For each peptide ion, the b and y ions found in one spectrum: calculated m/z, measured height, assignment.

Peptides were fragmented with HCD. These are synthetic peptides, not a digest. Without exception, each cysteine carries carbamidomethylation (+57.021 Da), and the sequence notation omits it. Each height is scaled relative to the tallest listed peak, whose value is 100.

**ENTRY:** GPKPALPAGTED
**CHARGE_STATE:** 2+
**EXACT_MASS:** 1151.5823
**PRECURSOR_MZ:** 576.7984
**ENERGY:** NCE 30
m/z | Height | label
--- | --- | ---
134.045 | 5 | y1
155.081 | 10 | b2
263.087 | 18 | y2
283.176 | 22 | b3
331.205 | 7 | b7^2
364.135 | 6 | y3
366.724 | 5 | b8^2
380.229 | 1 | b4
395.235 | 9 | b9^2
421.157 | 6 | y4
445.758 | 15 | b10^2
451.266 | 10 | b5
492.194 | 4 | y5
510.280 | 6 | b11^2
564.350 | 100 | b6
589.246 | 65 | y6
661.403 | 3 | b7
702.330 | 4 | y7
732.440 | 22 | b8
789.462 | 18 | b9
870.420 | 9 | y9
890.509 | 22 | b10
998.515 | 1 | y10
1019.552 | 1 | b11
$$$$

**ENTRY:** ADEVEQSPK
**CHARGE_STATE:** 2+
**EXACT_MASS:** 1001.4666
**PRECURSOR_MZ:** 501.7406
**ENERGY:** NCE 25
m/z | Height | label
--- | --- | ---
147.113 | 8 | y1
187.071 | 67 | b2
244.166 | 19 | y2
316.114 | 50 | b3
331.198 | 26 | y3
415.182 | 17 | b4
459.256 | 22 | y4
466.222 | 7 | y8^2
588.299 | 100 | y5
687.367 | 76 | y6
816.410 | 56 | y7
931.437 | 9 | y8
$$$$

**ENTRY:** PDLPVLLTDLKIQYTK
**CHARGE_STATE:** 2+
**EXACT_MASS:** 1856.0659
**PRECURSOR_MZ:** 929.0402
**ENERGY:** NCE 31
m/z | Height | label
--- | --- | ---
147.113 | 27 | y1
213.087 | 96 | b2
248.160 | 19 | y2
326.171 | 69 | b3
411.224 | 14 | y3
423.224 | 17 | b4
522.292 | 30 | b5
539.282 | 10 | y4
635.376 | 30 | b6
652.366 | 13 | y5
668.398 | 17 | y11^2
748.460 | 16 | b7
766.458 | 100 | y13^2
823.000 | 29 | y14^2
893.545 | 24 | y7
1008.572 | 24 | y8
1109.620 | 57 | y9
1222.704 | 60 | y10
1335.788 | 36 | y11
1531.909 | 41 | y13
$$$$

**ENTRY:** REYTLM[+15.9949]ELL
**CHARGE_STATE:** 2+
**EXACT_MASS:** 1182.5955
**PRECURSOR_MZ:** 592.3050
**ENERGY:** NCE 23
m/z | Height | label
--- | --- | ---
132.102 | 13 | y1
245.186 | 26 | y2
374.229 | 4 | y3
405.694 | 19 | b6^2
449.214 | 3 | b3
470.216 | 67 | b7^2
521.264 | 3 | y4
526.758 | 29 | b8^2
550.262 | 5 | b4
663.346 | 20 | b5
810.381 | 23 | b6
939.424 | 100 | b7
1052.508 | 21 | b8
$$$$

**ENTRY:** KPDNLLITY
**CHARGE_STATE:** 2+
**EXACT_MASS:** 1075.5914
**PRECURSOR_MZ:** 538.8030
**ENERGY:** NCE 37
m/z | Height | label
--- | --- | ---
182.081 | 100 | y1
226.155 | 5 | b2
283.129 | 85 | y2
341.182 | 4 | b3
448.266 | 2 | b8^2
455.225 | 11 | b4
568.309 | 52 | b5
681.393 | 72 | b6
794.477 | 31 | b7
895.525 | 4 | b8
$$$$

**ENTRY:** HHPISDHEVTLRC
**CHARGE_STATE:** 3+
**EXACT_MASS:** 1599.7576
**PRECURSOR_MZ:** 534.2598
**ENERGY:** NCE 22
m/z | Height | label
--- | --- | ---
275.125 | 38 | b2
477.215 | 25 | b8^2
663.827 | 100 | y11^2
$$$$

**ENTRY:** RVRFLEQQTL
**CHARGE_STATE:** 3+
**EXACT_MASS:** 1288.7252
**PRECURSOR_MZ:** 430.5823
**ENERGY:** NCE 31
m/z | Height | label
--- | --- | ---
132.102 | 47 | y1
206.643 | 6 | b3^2
233.150 | 18 | y2
336.719 | 39 | b5^2
401.240 | 100 | b6^2
465.269 | 98 | b7^2
529.299 | 71 | b8^2
579.823 | 8 | b9^2
801.473 | 5 | b6
$$$$

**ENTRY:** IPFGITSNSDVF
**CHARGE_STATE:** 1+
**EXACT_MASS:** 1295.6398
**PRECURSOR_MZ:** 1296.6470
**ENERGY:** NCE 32
m/z | Height | label
--- | --- | ---
211.144 | 19 | b2
265.155 | 2 | y2
358.213 | 9 | b3
415.234 | 100 | b4
528.318 | 43 | b5
629.366 | 17 | b6
716.398 | 8 | b7
769.336 | 8 | y7
830.441 | 15 | b8
917.473 | 7 | b9
1032.500 | 51 | b10
1131.568 | 13 | b11
1183.563 | 18 | y11
$$$$

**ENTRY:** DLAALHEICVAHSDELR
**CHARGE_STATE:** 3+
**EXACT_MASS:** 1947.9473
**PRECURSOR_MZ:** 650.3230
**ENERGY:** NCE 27
m/z | Height | label
--- | --- | ---
175.119 | 5 | y1
229.118 | 32 | b2
288.203 | 26 | y2
300.155 | 37 | b3
371.193 | 32 | b4
378.685 | 21 | y6^2
414.204 | 5 | y7^2
417.246 | 5 | y3
484.277 | 11 | b5
543.753 | 5 | y9^2
600.296 | 11 | y10^2
619.305 | 32 | y5
621.336 | 11 | b6
664.817 | 26 | y11^2
665.832 | 11 | b12^2
733.346 | 100 | y12^2
750.378 | 5 | b7
756.363 | 32 | y6
766.862 | 5 | b14^2
789.888 | 42 | y13^2
825.407 | 42 | y14^2
827.401 | 21 | y7
831.383 | 21 | b15^2
860.925 | 47 | y15^2
863.462 | 5 | b8
926.469 | 5 | y8
1023.493 | 5 | b9
1086.500 | 11 | y9
1193.598 | 11 | b11
1199.584 | 5 | y10
$$$$

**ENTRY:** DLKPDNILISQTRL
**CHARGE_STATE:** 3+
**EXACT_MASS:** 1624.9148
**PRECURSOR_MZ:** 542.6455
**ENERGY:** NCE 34
m/z | Height | label
--- | --- | ---
132.102 | 3 | y1
229.118 | 3 | b2
288.203 | 2 | y2
302.674 | 2 | y5^2
342.172 | 3 | b6^2
357.213 | 2 | b3
359.216 | 1 | y6^2
389.251 | 10 | y3
398.714 | 2 | b7^2
517.309 | 15 | y4
569.293 | 6 | b5
604.341 | 100 | y5
683.336 | 44 | b6
699.409 | 5 | y12^2
717.425 | 91 | y6
796.420 | 48 | b7
830.509 | 23 | y7
909.504 | 13 | b8
$$$$

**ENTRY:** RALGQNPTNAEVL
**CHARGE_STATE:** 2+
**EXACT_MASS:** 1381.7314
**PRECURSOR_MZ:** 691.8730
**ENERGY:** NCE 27
m/z | Height | label
--- | --- | ---
132.102 | 8 | y1
228.146 | 3 | b2
231.170 | 29 | y2
320.680 | 3 | b6^2
341.230 | 5 | b3
360.213 | 3 | y3
398.251 | 2 | b4
419.730 | 3 | b8^2
476.752 | 16 | b9^2
512.270 | 100 | b10^2
526.310 | 14 | b5
576.791 | 49 | b11^2
626.326 | 15 | b12^2
640.353 | 60 | b6
743.393 | 11 | y7
838.453 | 14 | b8
857.436 | 3 | y8
952.496 | 16 | b9
1023.533 | 22 | b10
1152.576 | 60 | b11
1251.644 | 4 | b12
$$$$

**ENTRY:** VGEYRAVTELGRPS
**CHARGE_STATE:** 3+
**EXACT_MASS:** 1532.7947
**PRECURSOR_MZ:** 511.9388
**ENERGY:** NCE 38
m/z | Height | label
--- | --- | ---
106.050 | 2 | y1
157.097 | 8 | b2
203.103 | 22 | y2
286.140 | 2 | b3
359.204 | 1 | y3
416.225 | 23 | y4
529.309 | 26 | y5
543.307 | 3 | y10^2
588.306 | 2 | b11^2
605.304 | 4 | b5
624.838 | 35 | y11^2
658.352 | 12 | y6
676.341 | 10 | b6
689.360 | 16 | y12^2
717.870 | 100 | y13^2
759.400 | 19 | y7
775.410 | 4 | b7
858.468 | 6 | y8
876.457 | 1 | b8
929.505 | 7 | y9
1005.500 | 3 | b9
$$$$

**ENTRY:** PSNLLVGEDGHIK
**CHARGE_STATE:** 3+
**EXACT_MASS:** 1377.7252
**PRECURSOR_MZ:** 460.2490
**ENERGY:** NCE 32
m/z | Height | label
--- | --- | ---
147.113 | 7 | y1
185.092 | 4 | b2
227.642 | 1 | y4^2
260.197 | 6 | y2
285.156 | 4 | y5^2
299.135 | 49 | b3
349.677 | 1 | y6^2
378.188 | 8 | y7^2
397.256 | 6 | y3
412.219 | 100 | b4
427.722 | 4 | y8^2
454.277 | 20 | y4
525.303 | 38 | b5
569.304 | 27 | y5
698.347 | 10 | y6
755.368 | 85 | y7
854.437 | 27 | y8
967.521 | 3 | y9
$$$$